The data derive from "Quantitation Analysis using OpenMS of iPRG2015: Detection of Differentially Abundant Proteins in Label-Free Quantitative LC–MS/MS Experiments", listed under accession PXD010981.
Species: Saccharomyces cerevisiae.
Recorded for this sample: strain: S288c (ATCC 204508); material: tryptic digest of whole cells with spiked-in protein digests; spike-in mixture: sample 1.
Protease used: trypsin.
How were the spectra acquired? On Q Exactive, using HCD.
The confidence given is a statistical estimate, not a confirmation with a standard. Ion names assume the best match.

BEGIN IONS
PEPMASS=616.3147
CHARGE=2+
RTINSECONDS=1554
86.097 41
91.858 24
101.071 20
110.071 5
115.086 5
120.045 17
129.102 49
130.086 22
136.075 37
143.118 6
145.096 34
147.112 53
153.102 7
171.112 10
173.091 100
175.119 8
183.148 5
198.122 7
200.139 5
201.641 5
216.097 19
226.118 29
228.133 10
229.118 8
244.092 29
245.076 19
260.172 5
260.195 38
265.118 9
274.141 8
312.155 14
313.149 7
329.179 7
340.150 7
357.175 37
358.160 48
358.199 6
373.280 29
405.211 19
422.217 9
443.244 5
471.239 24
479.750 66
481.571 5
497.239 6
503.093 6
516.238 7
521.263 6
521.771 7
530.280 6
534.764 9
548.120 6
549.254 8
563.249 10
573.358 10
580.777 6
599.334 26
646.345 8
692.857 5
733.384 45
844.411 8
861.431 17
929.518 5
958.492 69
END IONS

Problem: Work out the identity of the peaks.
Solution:
86.097,Imm-L/I
101.071,Imm-Q
129.102,y1-H2O
130.086,y1-NH3
145.096,a2
147.112,y1
173.091,b2
198.122,internal PQ-CO
216.097,internal QS
226.118,internal PQ
274.141,b3
313.149,internal PQS
329.179,internal QSL
405.211,y4
422.217,y8-H2O++
471.239,y9-NH3++
479.750,y9++
516.238,y5-NH3
521.263,y10-H2O++
521.771,y10-NH3++
530.280,y10++
646.345,y6
733.384,y7
844.411,y8-NH3
861.431,y8
958.492,y9

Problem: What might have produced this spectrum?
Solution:
#1 TATPQSLQGSNK [99%]

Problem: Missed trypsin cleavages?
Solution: No site was missed.

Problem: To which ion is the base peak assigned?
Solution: The ion b2 gives the peak at m/z 173.091; it corresponds to the first 2 residues (TA), charge 1+.

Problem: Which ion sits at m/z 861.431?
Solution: At m/z 861.431 the ion is y8, which denotes the last 8 residues (QSLQGSNK), charge 1+.

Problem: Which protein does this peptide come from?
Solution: Intermembrane lipid transfer protein VPS13 (VPS13, Q07878), residues 1377 to 1388.